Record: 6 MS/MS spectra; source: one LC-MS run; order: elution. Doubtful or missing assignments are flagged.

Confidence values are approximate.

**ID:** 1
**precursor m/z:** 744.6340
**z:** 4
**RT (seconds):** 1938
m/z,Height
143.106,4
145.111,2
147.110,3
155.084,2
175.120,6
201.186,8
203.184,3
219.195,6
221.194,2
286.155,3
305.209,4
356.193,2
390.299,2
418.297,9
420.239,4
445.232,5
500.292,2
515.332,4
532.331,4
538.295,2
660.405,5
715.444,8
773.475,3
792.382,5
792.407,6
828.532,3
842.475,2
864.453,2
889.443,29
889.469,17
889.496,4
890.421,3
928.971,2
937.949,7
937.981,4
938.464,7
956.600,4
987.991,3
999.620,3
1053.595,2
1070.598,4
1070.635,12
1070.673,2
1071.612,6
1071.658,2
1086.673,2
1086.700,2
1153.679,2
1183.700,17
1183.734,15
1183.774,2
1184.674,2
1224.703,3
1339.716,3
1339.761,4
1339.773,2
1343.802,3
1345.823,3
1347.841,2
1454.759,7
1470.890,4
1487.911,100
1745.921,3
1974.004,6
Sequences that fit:
#1 [iTRAQ8plex]-DK[iTRAQ8plex]FPGAN[Deamidated]DFGSEVIPGATSIGMR (confidence 95%)
Elemental formula: C117[13C]14H207N33[15N]2O41S
Measured neutral mass: 2974.507 Da
Ion assignments: 889.469: y9 | 1454.759: b8 | 175.120: y1 | 1974.004: b13 | 792.407: y8 | 445.232: y9++ | 937.981: b12++ | 420.239: b1 | 1339.761: b7 | 1224.703: b6 | 999.620: b3 | 1745.921: b11 | 864.453: b11-H2O++ | 1153.679: b5 | 928.971: b12-H2O++

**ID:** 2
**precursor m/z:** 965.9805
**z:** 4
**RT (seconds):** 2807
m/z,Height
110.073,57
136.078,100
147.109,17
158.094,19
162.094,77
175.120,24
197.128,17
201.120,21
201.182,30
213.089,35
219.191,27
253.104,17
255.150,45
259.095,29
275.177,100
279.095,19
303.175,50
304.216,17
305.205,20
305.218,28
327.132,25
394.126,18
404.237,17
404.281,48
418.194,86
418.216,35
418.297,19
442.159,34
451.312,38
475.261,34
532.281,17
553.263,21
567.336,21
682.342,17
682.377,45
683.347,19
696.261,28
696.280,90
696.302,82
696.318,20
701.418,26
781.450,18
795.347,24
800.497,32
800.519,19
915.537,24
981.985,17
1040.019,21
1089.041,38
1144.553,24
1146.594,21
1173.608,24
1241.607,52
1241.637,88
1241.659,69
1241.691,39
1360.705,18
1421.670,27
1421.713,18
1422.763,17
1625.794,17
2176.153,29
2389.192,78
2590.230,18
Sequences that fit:
#1 IEAGERFSVYVVIPM[Oxidation]WPEGVPESGSVQAILDWQR (confidence 50%)
#2 [iTRAQ8plex]-VDYVPRNSSGNHYC[Carbamidomethyl]GSC[Carbamidomethyl]GYGC[Carbamidomethyl]PK[iTRAQ8plex]GEK[iTRAQ8plex] (confidence 15%)
More than one peptide fits the precursor and some of the fragments.
Measured neutral mass: 3859.893 Da
Ion assignments (first sequence): 136.078: Y immonium | 303.175: y2 | 1089.041: b19++ | 175.120: y1 | 158.094: y1-NH3

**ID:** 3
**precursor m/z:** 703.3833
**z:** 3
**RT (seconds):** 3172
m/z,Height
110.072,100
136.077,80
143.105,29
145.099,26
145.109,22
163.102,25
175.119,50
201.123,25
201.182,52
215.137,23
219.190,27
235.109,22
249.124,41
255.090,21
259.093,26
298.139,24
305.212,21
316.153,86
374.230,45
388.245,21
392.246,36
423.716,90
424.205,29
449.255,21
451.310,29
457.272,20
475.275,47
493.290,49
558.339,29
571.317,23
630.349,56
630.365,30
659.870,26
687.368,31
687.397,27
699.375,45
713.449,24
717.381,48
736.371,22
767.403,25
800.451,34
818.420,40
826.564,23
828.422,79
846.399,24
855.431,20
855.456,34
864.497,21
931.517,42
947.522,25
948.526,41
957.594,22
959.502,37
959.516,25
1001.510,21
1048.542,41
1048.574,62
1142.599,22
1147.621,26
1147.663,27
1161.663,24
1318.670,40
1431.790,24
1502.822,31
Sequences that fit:
#1 [iTRAQ8plex]-STHSEIVTFIEQALAR isolated at M+2 (confidence 99%)
Elemental formula: C86[13C]7H152N25[15N]O29
Measured neutral mass: 2107.128 Da (M+2 peak)
Ion assignments: 110.072: H immonium | 423.716: b5++ | 828.422: b5-H2O | 1048.574: y9 | 630.349: b3 | 175.119: y1 | 493.290: b2 | 717.381: b4 | 475.275: b2-H2O | 699.375: b4-H2O | 931.517: a6 | 948.526: y8 isotope | 392.246: b1 | 800.451: y7 | 687.368: y6 | 558.339: y5 | 1147.663: y10 | 947.522: y8 | 959.516: b6 | 571.317: b8-H2O++ | 305.212: cleaved tag

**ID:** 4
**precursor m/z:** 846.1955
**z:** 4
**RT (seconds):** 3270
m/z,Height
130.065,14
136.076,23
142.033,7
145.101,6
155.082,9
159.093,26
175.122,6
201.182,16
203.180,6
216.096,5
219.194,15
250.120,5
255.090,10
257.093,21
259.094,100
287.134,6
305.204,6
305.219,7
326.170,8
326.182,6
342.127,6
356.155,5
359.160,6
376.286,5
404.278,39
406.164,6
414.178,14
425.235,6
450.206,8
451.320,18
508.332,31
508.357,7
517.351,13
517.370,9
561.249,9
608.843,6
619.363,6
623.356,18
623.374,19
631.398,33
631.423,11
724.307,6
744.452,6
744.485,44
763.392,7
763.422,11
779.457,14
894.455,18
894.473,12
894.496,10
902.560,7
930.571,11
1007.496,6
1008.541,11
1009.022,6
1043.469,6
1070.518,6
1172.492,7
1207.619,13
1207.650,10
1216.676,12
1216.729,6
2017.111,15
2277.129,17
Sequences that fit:
#1 [iTRAQ8plex]-VLNLWTNAPGMQFYTANYVNGVN[Deamidated]GK[iTRAQ8plex] isolated at M+1 (confidence 90%)
Elemental formula: C140[13C]14H234N38[15N]2O43S
Measured neutral mass: 3380.753 Da (M+1 peak)
Ion assignments: 744.485: b4 | 404.278: b1 | 631.398: b3 | 508.332: y2 | 159.093: W immonium | 136.076: Y immonium | 623.374: y3 | 451.320: y1 | 414.178: int(PGMQ) | 779.457: y5 | 1216.676: b8 | 930.571: b5 | 561.249: int(PGMQF) | 517.370: b2 | 724.307: int(PGMQFY) | 287.134: int(TNA) | 376.286: a1

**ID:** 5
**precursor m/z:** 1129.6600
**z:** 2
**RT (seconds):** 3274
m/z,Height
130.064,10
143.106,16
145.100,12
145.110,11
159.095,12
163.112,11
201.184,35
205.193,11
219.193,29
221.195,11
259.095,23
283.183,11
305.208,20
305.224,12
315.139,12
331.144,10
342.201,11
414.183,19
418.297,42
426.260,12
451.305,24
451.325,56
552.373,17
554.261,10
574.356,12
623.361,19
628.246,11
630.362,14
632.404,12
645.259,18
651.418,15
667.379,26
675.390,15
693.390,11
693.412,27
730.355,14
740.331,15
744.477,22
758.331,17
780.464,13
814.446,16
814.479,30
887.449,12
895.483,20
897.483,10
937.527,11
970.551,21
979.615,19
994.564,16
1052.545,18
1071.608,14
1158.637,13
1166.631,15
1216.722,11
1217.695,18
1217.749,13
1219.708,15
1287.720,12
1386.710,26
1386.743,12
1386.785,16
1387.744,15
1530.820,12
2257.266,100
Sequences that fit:
#1 [iTRAQ8plex]-LSSTPFDLITQVVTK[iTRAQ8plex] isolated at M+1 (confidence 98%)
Elemental formula: C89[13C]14H173N23[15N]2O30
Measured neutral mass: 2257.305 Da (M+1 peak)
Ion assignments: 451.325: y1 | 418.297: b1 | 693.412: b4 | 979.615: y6 | 1052.545: b7 | 552.373: y2 | 675.390: b4-H2O | 574.356: b3-H2O | 937.527: b6

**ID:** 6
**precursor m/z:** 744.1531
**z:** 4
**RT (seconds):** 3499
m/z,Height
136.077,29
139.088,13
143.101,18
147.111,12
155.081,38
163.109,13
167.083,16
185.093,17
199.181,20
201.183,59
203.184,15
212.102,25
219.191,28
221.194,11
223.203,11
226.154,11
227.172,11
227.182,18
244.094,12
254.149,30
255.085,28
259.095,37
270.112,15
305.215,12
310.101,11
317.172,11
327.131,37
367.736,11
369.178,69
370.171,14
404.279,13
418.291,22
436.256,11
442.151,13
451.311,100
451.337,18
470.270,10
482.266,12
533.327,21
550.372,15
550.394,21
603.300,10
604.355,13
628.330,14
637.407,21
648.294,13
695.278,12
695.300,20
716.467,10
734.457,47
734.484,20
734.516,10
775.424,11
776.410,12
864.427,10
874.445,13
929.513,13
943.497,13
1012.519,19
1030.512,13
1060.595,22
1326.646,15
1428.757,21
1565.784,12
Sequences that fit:
#1 LLADQSFVSSILASLPGVDPNDPSVK[iTRAQ8plex] (confidence 90%)
Elemental formula: C126[13C]7H217N32[15N]O43
Source protein: 26S proteasome non-ATPase regulatory subunit 4 homolog (Ahy_A01g003961, A0A445EUE2)
Location: 353-378
Organism: Arachis hypogaea
Measured neutral mass: 2972.583 Da
Ion assignments: 451.311: y1 | 254.149: int(PGV) | 1060.595: y7 | 550.394: y2 | 637.407: y3 | 1428.757: y11 | 199.181: a2 | 734.484: y4 | 628.330: b6 | 874.445: b8 | 1030.512: b10-H2O | 943.497: b9-H2O | 442.151: int(DPND) | 482.266: y6++ | 227.172: b2 | 367.736: y4++ | 716.467: y4-H2O

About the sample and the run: In terms of species, the sample is from Arachis hypogaea. The sample: run type: fraction series; material: shell; extract: high-pH reversed-phase peptide fraction; itraq channels: mixed treatment conditions. Proteins were cut into peptides with trypsin. The instrument was TripleTOF 5600.